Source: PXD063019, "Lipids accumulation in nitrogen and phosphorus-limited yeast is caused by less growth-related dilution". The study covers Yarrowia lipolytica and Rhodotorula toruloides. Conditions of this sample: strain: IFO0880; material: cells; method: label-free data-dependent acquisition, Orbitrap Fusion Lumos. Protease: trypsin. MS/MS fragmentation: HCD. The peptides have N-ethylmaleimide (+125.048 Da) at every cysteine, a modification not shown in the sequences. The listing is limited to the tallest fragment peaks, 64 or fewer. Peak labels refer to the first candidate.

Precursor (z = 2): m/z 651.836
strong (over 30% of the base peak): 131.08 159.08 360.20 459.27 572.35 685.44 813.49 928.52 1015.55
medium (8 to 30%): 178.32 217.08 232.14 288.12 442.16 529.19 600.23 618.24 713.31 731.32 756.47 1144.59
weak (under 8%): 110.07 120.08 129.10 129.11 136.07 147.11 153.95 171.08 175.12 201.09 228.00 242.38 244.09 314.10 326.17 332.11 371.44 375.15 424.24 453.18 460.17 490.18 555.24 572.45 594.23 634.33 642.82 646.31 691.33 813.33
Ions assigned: y1 +R (175.12); y2 +G (232.14); y3 +Q (360.20); y4 +V (459.27); y5 +I (572.35); y6 +L (685.44); y7 +A (756.47); y8 +G (813.49); y9 +N(deam) (928.52); y10 +S (1015.55); y11 +E (1144.59); b2 +SA (159.08); b3 +E (288.12); b4 +S (375.15); b5 +N(deam) (490.18); b7 +GA (618.24); b8 +L (731.32); b6-H2O (529.19); b7-H2O (600.23); b8-H2O (713.31); a2 (131.08); parent-H2O++ (642.82); int(AE) (201.09); int(ES) (217.08); int(N(deam)GA) (244.09); int(ESN(deam)-H2O) (314.10); int(ESN(deam)) (332.11)
Suggested sequence: SAESN(deam)GALIVQGR - firm, 99%
Theoretical neutral mass: 1301.6575 Da; Matched intensity: 86%; Bonds covered: 11 of 12; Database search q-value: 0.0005; From protein: Capsular associated protein (FGENESH: predicted gene_6.352, A0A0K3CCT8); Protein positions: 375-387; Neutral mass: 1301.657 Da; Residues whose order the peaks leave open: S1-A2